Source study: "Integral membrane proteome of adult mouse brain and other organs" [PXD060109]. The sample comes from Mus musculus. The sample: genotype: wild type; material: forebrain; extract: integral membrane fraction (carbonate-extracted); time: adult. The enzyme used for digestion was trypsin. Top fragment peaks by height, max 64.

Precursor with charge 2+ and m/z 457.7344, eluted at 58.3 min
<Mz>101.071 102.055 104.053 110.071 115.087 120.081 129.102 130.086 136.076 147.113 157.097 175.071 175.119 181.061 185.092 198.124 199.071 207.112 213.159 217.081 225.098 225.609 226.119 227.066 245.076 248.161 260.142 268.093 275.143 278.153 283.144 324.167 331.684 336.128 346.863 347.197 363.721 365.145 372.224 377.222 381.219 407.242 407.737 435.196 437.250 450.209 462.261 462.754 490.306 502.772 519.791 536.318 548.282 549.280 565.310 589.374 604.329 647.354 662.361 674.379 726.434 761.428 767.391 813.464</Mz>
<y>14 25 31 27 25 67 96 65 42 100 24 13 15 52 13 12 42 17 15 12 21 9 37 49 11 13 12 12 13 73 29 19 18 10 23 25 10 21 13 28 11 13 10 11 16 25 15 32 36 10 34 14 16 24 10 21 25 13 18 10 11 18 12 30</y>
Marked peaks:
| m/z | ion |
|---|---|
| 147.113 | y1 |
| 129.102 | y1-H2O |
| 120.081 | imm. F |
| 130.086 | y1-NH3 |
| 136.076 | imm. Y |
| 283.144 | a2 |
| 604.329 | y5 |
| 101.071 | imm. Q |
| 248.161 | y2 |
| 767.391 | y6 |
ID: FYLQDTK (high)
Modifications: none
Molecular formula: C43H63N9O13
Theoretical neutral mass: 913.4545 Da
Precursor mass error: -0.3 ppm
Intensity explained: 29%
Source protein: Sarcolemmal membrane-associated protein (Slmap, Q3URD3)
Protein positions: 67-73
Stretches of unproven order: L3-D5
Apparently also in the isolation window: EDSPQSHVLVMK, charge 3, m/z 457.23; its peaks: b2 245.076, y2 278.153, y3 377.222, y4 490.306, y5 589.374, y6 726.434, y7 813.464